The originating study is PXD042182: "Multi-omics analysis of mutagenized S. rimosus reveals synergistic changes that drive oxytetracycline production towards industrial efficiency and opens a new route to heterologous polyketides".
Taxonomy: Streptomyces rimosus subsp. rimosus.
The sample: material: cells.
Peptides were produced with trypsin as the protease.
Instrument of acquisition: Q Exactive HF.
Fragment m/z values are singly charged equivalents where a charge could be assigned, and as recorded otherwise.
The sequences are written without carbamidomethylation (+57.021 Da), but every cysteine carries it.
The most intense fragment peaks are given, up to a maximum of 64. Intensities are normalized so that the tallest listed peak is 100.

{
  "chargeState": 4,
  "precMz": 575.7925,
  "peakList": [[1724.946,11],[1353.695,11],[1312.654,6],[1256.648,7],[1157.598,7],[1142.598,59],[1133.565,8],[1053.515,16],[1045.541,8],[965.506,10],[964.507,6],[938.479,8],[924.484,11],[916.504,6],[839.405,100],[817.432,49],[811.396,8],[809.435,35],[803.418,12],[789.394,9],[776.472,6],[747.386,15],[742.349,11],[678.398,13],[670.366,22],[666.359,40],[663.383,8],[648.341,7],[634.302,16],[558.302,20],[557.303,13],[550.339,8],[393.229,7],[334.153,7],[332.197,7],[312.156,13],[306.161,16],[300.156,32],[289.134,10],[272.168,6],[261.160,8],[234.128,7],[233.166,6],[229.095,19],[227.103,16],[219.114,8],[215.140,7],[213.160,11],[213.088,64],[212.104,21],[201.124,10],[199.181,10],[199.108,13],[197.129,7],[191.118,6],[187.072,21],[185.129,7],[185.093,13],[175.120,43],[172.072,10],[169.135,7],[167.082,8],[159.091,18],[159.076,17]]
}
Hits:
#1 DALIFAMANPNPEIHPDVAHK - 90%
Elemental formula: C103H158N28O30S
Monoisotopic mass: 2299.1419 Da
Matched intensity: 23%
Bonds covered: 9 of 20
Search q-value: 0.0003
Protein match: NAD-dependent malic enzyme (SRIMR7_13035, A0ABY3YYS3)
Taxon: Streptomyces rimosus
Measured neutral mass: 2299.141 Da
Assignments:
666.36: y6
803.42: y7
916.50: y8
1045.54: y9
1142.60: y10
1256.65: y11
1353.70: y12
187.07: b2
300.16: b3
159.08: a2
312.16: internal PDV
332.20: internal IFA